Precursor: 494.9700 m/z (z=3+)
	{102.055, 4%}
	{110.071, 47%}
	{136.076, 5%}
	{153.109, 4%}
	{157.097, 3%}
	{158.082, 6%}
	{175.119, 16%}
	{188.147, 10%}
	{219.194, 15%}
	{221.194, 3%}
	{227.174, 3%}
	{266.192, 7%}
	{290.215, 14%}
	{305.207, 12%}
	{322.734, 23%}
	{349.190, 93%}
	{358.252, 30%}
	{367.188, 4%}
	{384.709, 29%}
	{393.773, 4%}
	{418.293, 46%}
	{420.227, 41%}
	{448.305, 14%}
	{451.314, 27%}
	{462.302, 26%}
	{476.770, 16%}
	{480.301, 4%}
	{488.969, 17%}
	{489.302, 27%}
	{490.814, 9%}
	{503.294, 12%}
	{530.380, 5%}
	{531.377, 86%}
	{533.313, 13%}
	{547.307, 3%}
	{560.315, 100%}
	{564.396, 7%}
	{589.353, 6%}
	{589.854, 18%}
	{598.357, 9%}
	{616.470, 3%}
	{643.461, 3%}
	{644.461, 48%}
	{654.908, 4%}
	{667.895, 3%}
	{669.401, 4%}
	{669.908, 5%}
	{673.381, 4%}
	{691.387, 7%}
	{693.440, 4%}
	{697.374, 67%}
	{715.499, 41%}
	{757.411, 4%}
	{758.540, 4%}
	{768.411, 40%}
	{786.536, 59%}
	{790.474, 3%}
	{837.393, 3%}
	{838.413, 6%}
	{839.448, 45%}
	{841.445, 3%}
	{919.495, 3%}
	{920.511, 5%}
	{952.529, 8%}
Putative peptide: [iTRAQ8plex]-ILIAAHGNTLR
Conf.: 0.99
Modified residues: an iTRAQ 8-plex tag on the N-terminus | Formula: C59[13C]7H115N20[15N]O17 | Calculated monoisotopic mass: 1481.8985 Da | Mass error: -7.0 ppm | Explained intensity: 76% | Bond coverage: 9 of 10 | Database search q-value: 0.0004 | Protein: Phosphoglycerate mutase (PGAM_4, B7GEI2) | Position in protein: 228-238 | Order not shown by the fragments: N8-T9
Ions assigned:
- y1 +R, 175.119
- y4 +NTL, 503.294
- y5 +G, 560.315
- y6 +H, 697.374
- y6 2+, 349.190
- y7 +A, 768.411
- y7 2+, 384.709
- y8 +A, 839.448
- y8 2+, 420.227
- y9 +I, 952.529
- y9 2+, 476.770
- y10 2+ +L, 533.313
- b1 +[iTRAQ8plex]-I, 418.293
- b2 +L, 531.377
- b3 +I, 644.461
- b4 +A, 715.499
- b5 +A, 786.536
- b6 2+ +H, 462.302
- b7 2+ +G, 490.814
- b9 2+ +NT, 598.357
- b9-H2O 2+, 589.353
- a3, 616.470
- a5, 758.540
- prec-H2O 3+, 488.969
- prec-NH3 3+, 489.302
- internal LI, 227.174
- immonium H, 110.071

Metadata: The biological material was derived from Phaeodactylum tricornutum. Conditions of this sample: material: cells. Proteolysis was carried out with trypsin. Instrument for these spectra: LTQ Orbitrap Velos.